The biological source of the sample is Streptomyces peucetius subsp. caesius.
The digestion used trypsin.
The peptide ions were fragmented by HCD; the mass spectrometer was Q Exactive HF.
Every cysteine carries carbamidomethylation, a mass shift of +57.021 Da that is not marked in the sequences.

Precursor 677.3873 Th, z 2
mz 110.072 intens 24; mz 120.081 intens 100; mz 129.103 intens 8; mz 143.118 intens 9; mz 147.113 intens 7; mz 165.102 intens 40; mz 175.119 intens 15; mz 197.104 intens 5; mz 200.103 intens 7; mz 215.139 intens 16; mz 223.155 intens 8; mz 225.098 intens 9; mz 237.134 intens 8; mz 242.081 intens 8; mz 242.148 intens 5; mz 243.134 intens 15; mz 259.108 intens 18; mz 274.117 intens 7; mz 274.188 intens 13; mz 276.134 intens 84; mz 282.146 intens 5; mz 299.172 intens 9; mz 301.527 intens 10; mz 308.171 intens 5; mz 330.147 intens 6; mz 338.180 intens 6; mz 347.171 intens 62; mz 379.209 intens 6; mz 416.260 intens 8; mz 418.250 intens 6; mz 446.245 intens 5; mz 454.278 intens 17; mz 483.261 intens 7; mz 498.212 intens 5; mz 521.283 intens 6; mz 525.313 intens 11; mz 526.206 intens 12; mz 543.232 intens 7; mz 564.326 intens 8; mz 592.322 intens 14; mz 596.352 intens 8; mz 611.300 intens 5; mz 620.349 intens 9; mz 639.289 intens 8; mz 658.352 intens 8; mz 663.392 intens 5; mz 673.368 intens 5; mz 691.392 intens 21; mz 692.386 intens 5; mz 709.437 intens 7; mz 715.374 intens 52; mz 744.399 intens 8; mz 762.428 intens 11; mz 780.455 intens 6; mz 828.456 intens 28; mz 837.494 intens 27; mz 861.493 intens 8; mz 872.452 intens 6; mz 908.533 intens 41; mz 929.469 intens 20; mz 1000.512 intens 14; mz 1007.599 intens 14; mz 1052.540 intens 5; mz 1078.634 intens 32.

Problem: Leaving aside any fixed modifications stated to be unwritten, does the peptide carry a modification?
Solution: Negative.

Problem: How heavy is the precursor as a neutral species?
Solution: From (m/z − 1.00728) × 2 we get 1352.760 Da.

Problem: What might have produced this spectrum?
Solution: FQAVAGALAAHVAK
Confidence: firm

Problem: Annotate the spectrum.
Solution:
- y1, 147.113
- y4, 454.278
- y5, 525.313
- y6, 596.352
- y7, 709.437
- y9, 837.494
- y10, 908.533
- y11, 1007.599
- y12, 1078.634
- b2, 276.134
- b3, 347.171
- y1-H2O, 129.103
- b2-NH3, 259.108
- b3-NH3, 330.147
- int QA, 200.103
- int HV, 237.134
- int AVA, 242.148
- int QAV, 299.172
- int AHV, 308.171
- int AAHV, 379.209
- immonium H, 110.072
- immonium F, 120.081

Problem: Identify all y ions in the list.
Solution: y1, y4, y5, y6, y7, y9, y10, y11 and y12.